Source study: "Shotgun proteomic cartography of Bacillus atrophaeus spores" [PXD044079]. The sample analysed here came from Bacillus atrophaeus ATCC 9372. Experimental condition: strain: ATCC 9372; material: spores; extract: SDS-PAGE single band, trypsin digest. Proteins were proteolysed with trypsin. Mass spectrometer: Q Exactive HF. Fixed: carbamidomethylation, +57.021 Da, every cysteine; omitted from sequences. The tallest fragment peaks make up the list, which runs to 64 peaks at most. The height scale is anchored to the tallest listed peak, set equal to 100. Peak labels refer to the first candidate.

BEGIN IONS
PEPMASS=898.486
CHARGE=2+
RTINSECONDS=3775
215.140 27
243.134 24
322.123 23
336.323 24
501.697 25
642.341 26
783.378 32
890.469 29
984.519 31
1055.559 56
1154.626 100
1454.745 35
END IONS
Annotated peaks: 215.140 a2 | 243.134 b2 | 642.341 b6 | 984.519 y8 | 1055.559 y9 | 1154.626 y10
Peptide: EIVSNVVASQIESHKR
Match confidence: good
Modifications: none
Formula: C76H130N24O26
Bonds covered: 4 of 15
Protein match: tRNA N6-adenosine threonylcarbamoyltransferase (tsaD, A0ABM5LT82)
Organism: Bacillus atrophaeus